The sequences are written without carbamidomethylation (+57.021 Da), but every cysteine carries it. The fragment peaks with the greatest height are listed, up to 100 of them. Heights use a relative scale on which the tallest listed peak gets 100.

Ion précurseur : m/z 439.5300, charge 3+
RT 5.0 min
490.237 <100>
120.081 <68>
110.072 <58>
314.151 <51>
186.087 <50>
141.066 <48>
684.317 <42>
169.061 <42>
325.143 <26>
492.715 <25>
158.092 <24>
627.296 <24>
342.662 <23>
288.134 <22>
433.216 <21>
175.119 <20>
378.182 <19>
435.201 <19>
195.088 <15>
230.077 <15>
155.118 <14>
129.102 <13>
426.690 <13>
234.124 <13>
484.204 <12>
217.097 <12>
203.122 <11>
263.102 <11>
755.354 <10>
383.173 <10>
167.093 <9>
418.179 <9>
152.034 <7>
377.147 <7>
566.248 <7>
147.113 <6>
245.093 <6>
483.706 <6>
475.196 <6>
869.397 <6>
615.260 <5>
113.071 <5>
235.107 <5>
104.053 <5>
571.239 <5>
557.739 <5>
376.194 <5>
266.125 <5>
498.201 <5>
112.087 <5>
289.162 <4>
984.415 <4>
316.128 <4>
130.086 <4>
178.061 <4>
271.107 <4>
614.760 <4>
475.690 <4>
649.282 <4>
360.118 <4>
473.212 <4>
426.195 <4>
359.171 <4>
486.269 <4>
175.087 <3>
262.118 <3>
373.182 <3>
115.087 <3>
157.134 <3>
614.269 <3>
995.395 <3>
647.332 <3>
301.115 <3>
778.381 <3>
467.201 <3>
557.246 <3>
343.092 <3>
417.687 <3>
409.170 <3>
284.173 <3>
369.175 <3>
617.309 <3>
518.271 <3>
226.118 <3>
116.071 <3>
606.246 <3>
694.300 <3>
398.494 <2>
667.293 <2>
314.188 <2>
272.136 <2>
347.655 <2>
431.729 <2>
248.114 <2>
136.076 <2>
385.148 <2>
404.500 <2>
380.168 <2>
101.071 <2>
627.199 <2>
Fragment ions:
- 490.237: y6
- 120.081: Imm-F
- 110.072: Imm-H
- 314.151: y7²⁺
- 186.087: b2
- 684.317: y8
- 169.061: b2-NH3
- 492.715: y11²⁺
- 158.092: a2
- 627.296: y7
- 342.662: y8²⁺
- 433.216: y5
- 175.119: y1
- 378.182: y9²⁺
- 435.201: y10²⁺
- 195.088: int GH
- 230.077: int DN
- 426.690: y10-NH3²⁺
- 234.124: int NF-CO
- 484.204: y11-NH3²⁺
- 263.102: int FD
- 755.354: y9
- 167.093: int GH-CO
- 377.147: int NFD
- 566.248: y12²⁺
- 483.706: y11-H2O²⁺
- 869.397: y10
- 615.260: y13-NH3²⁺ iso1
- 235.107: int FD-CO
- 557.739: y12-NH3²⁺
- 376.194: y4
- 266.125: int AGH
- 112.087: Imm-R-NH3
- 289.162: y3
- 984.415: y11
- 316.128: b3-NH3
- 614.760: y13-NH3²⁺
- 473.212: y6-NH3
- 426.195: y10-H2O²⁺
- 359.171: y4-NH3
- 262.118: int NF
- 614.269: y13-H2O²⁺
- 301.115: int DNA
- 557.246: y12-H2O²⁺
- 369.175: y9-H2O²⁺
- 667.293: y8-NH3
- 272.136: y3-NH3
- 380.168: int NAGH
First choice: ANFDNAGHGGSGGR 99%
Modified residues: none
Chemical formula: C52H77N21O20
Error: +2.1 ppm
Intensity explained: 71%

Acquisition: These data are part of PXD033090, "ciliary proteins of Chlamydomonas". This one is from Chlamydomonas reinhardtii. Cilia isolated by pH shock deciliation and sucrose gradient; RIPA lysis, acetone precipitation, reduction/alkylation, trypsin digestion in SDC; nano-LC C18 (EASY-nLC1200) on Q Exactive HF-X, DDA top 20 HCD; label-free quantification. The sample: strain: 21gr (CC-1690, mt+); genotype: wild type; material: cilia. Digest: trypsin. Ions fragmented via HCD.